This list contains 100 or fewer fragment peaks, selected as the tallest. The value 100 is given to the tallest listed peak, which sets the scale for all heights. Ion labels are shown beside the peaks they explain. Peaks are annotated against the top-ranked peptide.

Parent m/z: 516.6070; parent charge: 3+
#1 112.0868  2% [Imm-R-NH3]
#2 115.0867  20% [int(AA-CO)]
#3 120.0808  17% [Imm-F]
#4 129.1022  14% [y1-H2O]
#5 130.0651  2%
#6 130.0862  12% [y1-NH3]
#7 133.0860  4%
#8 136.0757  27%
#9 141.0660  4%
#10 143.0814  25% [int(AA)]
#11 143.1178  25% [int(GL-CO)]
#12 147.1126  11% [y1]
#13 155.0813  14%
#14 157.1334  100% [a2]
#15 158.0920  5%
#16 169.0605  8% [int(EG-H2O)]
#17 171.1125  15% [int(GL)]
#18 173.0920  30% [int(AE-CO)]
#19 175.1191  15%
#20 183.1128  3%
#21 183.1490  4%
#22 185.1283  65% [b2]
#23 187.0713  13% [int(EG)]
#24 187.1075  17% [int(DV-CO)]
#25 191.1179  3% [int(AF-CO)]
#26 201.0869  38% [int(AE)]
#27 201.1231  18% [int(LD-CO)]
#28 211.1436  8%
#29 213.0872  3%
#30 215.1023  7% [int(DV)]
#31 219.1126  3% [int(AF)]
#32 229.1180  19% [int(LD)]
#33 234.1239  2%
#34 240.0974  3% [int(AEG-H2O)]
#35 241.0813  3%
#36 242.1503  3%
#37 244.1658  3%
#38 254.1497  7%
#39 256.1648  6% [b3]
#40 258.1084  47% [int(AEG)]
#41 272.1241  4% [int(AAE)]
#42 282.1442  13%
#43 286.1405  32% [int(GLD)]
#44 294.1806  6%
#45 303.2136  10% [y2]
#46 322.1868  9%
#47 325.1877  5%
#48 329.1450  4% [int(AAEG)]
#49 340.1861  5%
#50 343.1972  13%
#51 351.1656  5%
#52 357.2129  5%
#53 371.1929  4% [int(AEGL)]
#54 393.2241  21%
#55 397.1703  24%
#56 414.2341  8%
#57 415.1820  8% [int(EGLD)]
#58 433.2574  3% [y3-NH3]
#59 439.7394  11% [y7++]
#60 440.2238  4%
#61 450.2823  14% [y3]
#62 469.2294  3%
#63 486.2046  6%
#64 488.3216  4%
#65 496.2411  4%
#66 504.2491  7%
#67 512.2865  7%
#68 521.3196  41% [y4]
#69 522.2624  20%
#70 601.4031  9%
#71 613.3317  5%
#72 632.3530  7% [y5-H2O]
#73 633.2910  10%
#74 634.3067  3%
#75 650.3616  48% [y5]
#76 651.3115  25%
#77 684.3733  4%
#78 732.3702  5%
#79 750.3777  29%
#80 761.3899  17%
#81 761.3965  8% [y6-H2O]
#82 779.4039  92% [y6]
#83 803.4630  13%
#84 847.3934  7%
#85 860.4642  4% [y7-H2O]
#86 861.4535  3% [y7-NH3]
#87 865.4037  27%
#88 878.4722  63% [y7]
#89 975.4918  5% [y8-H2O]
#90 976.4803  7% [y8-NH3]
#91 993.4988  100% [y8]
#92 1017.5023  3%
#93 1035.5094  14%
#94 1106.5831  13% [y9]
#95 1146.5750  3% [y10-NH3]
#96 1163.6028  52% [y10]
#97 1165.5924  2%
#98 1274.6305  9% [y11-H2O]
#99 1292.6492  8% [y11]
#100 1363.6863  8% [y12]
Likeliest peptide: IAAEGLDVEEAFRK (99%)
Modified residues: none; Elemental formula: C68H110N18O23; Mass error: +0.0 ppm; Matched intensity: 70%; Order not fixed by the main ion series: I1-A2

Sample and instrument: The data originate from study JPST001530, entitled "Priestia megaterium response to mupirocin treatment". Species of origin: Priestia megaterium NBRC 15308 = ATCC 14581. The sample: strain: NBRC 15308 (ATCC 14581). Cleavage enzyme: trypsin. Instrument: Q Exactive.